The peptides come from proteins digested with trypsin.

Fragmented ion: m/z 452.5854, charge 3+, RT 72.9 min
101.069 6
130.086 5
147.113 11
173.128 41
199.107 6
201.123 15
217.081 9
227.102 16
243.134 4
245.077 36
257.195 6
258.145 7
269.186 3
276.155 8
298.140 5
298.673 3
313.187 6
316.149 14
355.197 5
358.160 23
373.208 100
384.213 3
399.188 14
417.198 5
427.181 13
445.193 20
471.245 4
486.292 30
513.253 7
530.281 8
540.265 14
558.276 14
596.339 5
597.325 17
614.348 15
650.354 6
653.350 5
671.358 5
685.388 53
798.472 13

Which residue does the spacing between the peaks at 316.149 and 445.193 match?
Subtraction gives 129.044, which matches the residue mass of glutamate (E) (129.043).

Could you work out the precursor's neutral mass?
The calculation (m/z − 1.00728) × 3 returns 1354.734 Da.

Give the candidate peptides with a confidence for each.
SLDELLAQLPEK (confidence 99%)

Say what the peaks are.
373.208 y3, 685.388 y6, 173.128 a2, 245.077 internal DE, 486.292 y4, 358.160 internal LDE, 445.193 b4, 597.325 y5-NH3, 227.102 internal PE, 201.123 b2, 614.348 y5, 540.265 b5-H2O, 316.149 b3, 558.276 b5, 427.181 b4-H2O, 798.472 y7, 147.113 y1, 217.081 internal DE-CO, 530.281 a5, 276.155 y2, 258.145 y2-H2O, 313.187 internal LAQ, 199.107 internal PE-CO, 130.086 y1-NH3, 355.197 y3-H2O, 596.339 y5-H2O, 671.358 b6, 653.350 b6-H2O, 417.198 a4, 298.140 b3-H2O, 471.245 internal LDEL, 243.134 internal EL, 298.673 y5-H2O++

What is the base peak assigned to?
Identity of m/z 373.208: y3 - the last 3 residues (PEK), charge 1+.

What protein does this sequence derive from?
Alpha-aminoadipate reductase (SMACR_01210, A0A8S8ZNX2), residues 728 to 739.